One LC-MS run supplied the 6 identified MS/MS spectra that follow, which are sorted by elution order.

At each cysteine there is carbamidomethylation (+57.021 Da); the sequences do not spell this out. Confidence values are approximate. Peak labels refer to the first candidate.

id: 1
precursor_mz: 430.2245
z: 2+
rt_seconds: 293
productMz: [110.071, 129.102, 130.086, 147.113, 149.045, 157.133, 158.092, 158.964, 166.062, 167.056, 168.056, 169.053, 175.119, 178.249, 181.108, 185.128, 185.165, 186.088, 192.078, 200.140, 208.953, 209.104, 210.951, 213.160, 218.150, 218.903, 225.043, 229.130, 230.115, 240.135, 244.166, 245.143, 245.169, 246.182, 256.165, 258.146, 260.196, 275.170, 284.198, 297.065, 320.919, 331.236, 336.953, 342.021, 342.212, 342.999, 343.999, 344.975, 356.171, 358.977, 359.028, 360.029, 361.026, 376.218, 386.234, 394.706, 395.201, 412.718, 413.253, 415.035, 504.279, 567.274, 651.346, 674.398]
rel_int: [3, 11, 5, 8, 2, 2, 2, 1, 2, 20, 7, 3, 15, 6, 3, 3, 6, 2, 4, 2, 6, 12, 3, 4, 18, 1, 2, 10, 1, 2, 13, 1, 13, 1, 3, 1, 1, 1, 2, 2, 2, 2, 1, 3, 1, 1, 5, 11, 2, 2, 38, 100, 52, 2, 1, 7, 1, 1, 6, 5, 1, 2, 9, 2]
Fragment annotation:
110.071 → H immonium
129.102 → y_1-H2O
130.086 → y_1-NH3
147.113 → y_1
181.108 → a_2
209.104 → b_2
258.146 → y_2-NH3
275.170 → y_2
356.171 → b_3
376.218 → y_3
394.706 → y_6 2+
504.279 → y_4
651.346 → y_5
Match: AHFQTQK
ID confidence: 0.90
PTMs: none; Error: -0.4 ppm; Order not fixed by the main ion series: none

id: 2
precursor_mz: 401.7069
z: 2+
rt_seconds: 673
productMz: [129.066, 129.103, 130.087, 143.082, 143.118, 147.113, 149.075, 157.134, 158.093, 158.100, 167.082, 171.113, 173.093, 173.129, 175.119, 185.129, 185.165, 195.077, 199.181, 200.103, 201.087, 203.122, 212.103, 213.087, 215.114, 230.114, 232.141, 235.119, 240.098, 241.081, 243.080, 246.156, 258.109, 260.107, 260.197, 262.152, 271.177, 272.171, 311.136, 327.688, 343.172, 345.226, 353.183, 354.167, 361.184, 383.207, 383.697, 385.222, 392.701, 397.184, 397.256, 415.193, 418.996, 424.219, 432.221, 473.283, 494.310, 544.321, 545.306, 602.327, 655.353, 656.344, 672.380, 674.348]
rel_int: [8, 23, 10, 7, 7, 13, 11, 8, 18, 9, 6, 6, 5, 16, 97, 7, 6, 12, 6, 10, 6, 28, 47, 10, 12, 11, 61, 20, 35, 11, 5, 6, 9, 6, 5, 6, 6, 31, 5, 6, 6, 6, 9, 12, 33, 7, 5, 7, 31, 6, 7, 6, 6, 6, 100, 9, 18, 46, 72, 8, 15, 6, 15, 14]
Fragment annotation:
157.134 → IA-CO internal
158.093 → y_1-NH3
173.093 → AE-CO internal
175.119 → y_1
185.129 → IA internal
201.087 → AE internal
215.114 → y_2-NH3
230.114 → a_2
232.141 → y_2
240.098 → b_2-H2O
241.081 → b_2-NH3
258.109 → b_2
343.172 → y_3-H2O
353.183 → b_3-H2O
354.167 → b_3-NH3
361.184 → y_3
392.701 → precursor-H2O 2+
415.193 → y_4-NH3
424.219 → b_4-H2O
432.221 → y_4
545.306 → y_5
656.344 → y_6-H2O
674.348 → y_6
Match: QEIAEGR
ID confidence: 0.99
PTMs: none; Error: +1.5 ppm; Order not fixed by the main ion series: none
Looks chimeric with: MQAQVAR (2+), giving y_2 246.156, b_2 260.107, y_3 345.226, y_4 473.283, y_5 544.321, y_6 672.380

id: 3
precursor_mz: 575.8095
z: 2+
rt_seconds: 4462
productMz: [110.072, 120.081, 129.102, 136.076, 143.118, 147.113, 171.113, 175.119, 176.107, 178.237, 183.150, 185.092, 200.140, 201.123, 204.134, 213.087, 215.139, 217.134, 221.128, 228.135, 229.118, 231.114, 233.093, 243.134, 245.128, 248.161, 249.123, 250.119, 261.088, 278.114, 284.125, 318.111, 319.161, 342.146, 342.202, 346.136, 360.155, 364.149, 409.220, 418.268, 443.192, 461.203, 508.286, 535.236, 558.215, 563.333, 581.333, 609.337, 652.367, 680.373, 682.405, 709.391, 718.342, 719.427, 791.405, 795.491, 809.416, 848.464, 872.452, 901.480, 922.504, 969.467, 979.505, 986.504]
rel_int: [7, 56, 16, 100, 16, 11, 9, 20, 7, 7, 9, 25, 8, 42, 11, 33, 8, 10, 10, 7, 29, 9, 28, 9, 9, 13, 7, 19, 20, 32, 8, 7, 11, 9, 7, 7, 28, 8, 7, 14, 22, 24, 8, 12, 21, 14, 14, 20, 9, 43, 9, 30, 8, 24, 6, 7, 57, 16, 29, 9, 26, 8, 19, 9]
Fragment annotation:
136.076 → Y immonium
175.119 → y_1
201.123 → a_2
229.118 → b_2
342.202 → b_3
409.220 → y_3
508.286 → y_4
609.337 → y_5
680.373 → y_6
791.405 → y_7-H2O
809.416 → y_7
922.504 → y_8
Match: DLLEATVAYR
ID confidence: 0.99
PTMs: none; Error: +1.3 ppm; Order not fixed by the main ion series: D1-L2, A8-Y9

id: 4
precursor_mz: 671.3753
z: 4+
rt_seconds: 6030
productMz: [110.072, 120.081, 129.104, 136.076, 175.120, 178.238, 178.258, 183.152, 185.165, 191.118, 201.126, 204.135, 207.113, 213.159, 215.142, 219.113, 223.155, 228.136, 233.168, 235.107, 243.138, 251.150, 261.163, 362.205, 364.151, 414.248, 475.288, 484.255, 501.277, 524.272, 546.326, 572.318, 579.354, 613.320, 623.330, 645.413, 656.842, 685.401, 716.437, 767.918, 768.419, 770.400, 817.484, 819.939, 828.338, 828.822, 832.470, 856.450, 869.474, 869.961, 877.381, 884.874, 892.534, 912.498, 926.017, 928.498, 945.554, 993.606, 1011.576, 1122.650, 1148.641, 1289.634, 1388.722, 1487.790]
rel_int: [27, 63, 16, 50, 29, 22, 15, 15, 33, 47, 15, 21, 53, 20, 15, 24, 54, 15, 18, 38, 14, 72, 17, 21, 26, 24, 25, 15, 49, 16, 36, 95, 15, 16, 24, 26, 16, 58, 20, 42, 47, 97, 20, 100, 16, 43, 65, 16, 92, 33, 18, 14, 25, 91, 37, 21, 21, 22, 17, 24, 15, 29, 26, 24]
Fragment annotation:
110.072 → H immonium
120.081 → F immonium
175.120 → y_1
185.165 → VL-CO internal
213.159 → VL internal
223.155 → a_2
228.136 → VAG internal
233.168 → LF-CO internal
251.150 → b_2
261.163 → LF internal
414.248 → y_4
484.255 → y_5-NH3
501.277 → y_5
572.318 → y_6
656.842 → b_12 2+
685.401 → y_7
770.400 → b_15 2+
819.939 → b_16 2+
832.470 → y_8
869.474 → b_17 2+
926.017 → b_18 2+
945.554 → y_9
Match: HIPLGRPGEPEEVAGVVLFLASPAAR
ID confidence: 0.90
PTMs: none; Error: +2.5 ppm; Order not fixed by the main ion series: H1-I2, P3-E12, V13-G15, P23-A25

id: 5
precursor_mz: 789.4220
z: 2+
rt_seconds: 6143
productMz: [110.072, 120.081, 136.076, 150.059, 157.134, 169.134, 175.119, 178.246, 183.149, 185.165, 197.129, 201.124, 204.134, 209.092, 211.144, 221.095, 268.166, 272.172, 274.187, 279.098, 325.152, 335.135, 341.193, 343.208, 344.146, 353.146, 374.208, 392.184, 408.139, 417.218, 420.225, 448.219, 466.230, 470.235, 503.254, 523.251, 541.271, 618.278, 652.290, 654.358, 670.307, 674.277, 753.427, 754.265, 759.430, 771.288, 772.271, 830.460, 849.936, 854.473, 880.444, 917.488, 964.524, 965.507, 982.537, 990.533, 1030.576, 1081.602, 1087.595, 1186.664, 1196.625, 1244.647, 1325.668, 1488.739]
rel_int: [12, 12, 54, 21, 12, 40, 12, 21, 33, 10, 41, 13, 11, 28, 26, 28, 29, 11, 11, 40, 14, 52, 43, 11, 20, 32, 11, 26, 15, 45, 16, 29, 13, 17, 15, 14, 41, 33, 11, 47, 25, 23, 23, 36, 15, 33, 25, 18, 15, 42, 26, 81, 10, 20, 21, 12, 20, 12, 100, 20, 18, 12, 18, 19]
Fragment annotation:
136.076 → Y immonium
175.119 → y_1
272.172 → y_2
279.098 → b_2
343.208 → y_3
392.184 → b_3
417.218 → MTAL internal
830.460 → y_8
917.488 → y_9
1030.576 → y_10
1087.595 → y_11
1186.664 → y_12
Match: YDLVGISAMTALAPR
ID confidence: 0.99
PTMs: none; Error: +0.7 ppm; Order not fixed by the main ion series: Y1-D2, A8-L12
Looks chimeric with: EPGSLGEPLYEDVQTVLAEHGK (3+), giving y_2 204.134, y_3 341.193, y_4 470.235, y_5 541.271, y_6 654.358, b_7 670.307, y_7 753.427, y_8 854.473, b_9 880.444, y_9 982.537, y_10 1081.602, y_11 1196.625, y_12 1325.668, y_13 1488.739

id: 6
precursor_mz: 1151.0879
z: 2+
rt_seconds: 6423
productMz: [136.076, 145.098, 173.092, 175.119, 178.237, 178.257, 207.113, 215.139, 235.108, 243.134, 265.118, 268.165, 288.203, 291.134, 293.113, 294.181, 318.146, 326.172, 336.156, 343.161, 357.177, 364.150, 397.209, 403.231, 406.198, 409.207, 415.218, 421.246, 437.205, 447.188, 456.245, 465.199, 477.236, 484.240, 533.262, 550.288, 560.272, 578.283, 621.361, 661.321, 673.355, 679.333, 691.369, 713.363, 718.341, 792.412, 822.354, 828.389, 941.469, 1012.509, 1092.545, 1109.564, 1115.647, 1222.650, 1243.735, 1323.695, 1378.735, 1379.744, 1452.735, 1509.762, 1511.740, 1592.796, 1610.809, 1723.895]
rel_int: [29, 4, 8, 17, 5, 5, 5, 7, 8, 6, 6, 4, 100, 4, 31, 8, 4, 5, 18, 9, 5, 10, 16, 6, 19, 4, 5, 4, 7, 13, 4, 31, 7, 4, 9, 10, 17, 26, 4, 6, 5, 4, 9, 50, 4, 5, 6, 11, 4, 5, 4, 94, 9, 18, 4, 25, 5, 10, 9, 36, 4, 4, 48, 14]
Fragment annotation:
136.076 → Y immonium
145.098 → a_2
173.092 → b_2
175.119 → y_1
207.113 → AY-CO internal
215.139 → IT internal
235.108 → AY internal
243.134 → EL internal
265.118 → YE-CO internal
288.203 → y_2
293.113 → YE internal
318.146 → b_3-H2O
336.156 → b_3
364.150 → AYE internal
397.209 → PALD internal
403.231 → y_3
406.198 → YEL internal
437.205 → a_4
447.188 → b_4-H2O
465.199 → b_4
477.236 → AYEL internal
550.288 → a_5
560.272 → b_5-H2O
578.283 → b_5
673.355 → b_6-H2O
691.369 → b_6
713.363 → y_5
792.412 → b_7
828.389 → y_6
941.469 → y_7
1012.509 → y_8
1092.545 → y_9-NH3
1109.564 → y_9
1222.650 → y_10
1323.695 → y_11
1452.735 → y_12
1509.762 → y_13
1592.796 → y_14-H2O
1610.809 → y_14
1723.895 → y_15
Match: TAYELITGETLPALDFYDIR
ID confidence: 0.99
PTMs: none; Error: +1.6 ppm; Order not fixed by the main ion series: T1-A2, F16-Y17

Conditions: Sample species: Moorella thermoacetica ATCC 39073. The sample: strain: ATCC 39073. Digestion of the proteins employed trypsin. Which instrument and fragmentation? Orbitrap Fusion Lumos and HCD.